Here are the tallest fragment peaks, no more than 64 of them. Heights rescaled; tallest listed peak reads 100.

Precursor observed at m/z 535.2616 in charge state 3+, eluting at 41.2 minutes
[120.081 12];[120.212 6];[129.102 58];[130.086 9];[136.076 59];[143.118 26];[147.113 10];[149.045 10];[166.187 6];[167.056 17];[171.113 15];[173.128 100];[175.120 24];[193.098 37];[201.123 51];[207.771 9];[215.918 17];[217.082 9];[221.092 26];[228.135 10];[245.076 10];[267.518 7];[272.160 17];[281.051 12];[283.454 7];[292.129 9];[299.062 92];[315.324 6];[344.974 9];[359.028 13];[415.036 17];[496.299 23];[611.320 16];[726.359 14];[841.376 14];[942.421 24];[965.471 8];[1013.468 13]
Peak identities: [(173.13, "a2"), (136.08, "imm(Y)"), (201.12, "b2"), (193.10, "int. GY-CO"), (143.12, "int. AV-CO"), (221.09, "int. GY"), (942.42, "y8"), (175.12, "y1"), (496.30, "y4"), (272.16, "b3"), (611.32, "y5"), (171.11, "int. AV"), (841.38, "y7"), (726.36, "y6"), (1013.47, "y9"), (228.14, "int. AVG"), (217.08, "int. TD"), (292.13, "int. GYA")]
Top candidate: SLAVGYATDDDAHIR, 99%
Formula: C68H106N20O25; Calculated mass: 1602.7638 Da; Backbone bonds with an ion: 9 of 14; Measured neutral mass: 1602.763 Da; Termini: one end was not made by the enzyme; Order taken from the database: S1-L2, V4-Y6, A12-I14

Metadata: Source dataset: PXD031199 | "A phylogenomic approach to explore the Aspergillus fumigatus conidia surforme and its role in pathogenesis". Digestion protease: trypsin. Instrument used: Q Exactive HF.